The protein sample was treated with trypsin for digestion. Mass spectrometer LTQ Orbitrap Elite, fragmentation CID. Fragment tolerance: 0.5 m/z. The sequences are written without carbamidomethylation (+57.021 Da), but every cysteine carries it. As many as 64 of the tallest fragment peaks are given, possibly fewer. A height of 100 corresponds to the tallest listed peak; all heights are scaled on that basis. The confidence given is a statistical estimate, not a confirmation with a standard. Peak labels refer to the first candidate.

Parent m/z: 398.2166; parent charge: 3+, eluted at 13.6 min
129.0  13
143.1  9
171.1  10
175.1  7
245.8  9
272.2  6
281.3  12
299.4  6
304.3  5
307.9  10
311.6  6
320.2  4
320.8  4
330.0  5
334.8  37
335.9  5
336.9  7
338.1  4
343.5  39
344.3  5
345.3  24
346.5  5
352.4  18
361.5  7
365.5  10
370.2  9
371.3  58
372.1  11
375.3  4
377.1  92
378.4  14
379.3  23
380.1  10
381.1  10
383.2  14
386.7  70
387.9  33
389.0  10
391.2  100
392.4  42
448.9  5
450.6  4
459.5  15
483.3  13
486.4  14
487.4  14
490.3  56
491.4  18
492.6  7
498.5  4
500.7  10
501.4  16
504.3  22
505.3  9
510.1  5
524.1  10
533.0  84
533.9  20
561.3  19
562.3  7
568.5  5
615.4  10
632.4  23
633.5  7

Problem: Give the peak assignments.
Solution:
y1	175.1
y2	304.3
y3	391.2
y4	490.3
y4++	245.8
y5	561.3
y5++	281.3
y6++	345.3
y8++	459.5
y9++	533.0
b4	504.3
b5	632.4
b6++	352.4
y4 M+1	491.4
b4 M+1	505.3
y5 M+1	562.3
b5 M+1	633.5

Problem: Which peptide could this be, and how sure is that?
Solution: KM[Oxidation]LDKAVSER - 0.99

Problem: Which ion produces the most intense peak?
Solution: m/z 391.2 = y3; the last 3 residues (SER), charge 1+.

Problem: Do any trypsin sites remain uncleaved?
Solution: Yes, 2: after K1 and K5.

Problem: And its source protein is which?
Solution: Histone acetyltransferase p300 (EP300, Q09472), residues 1469 to 1478.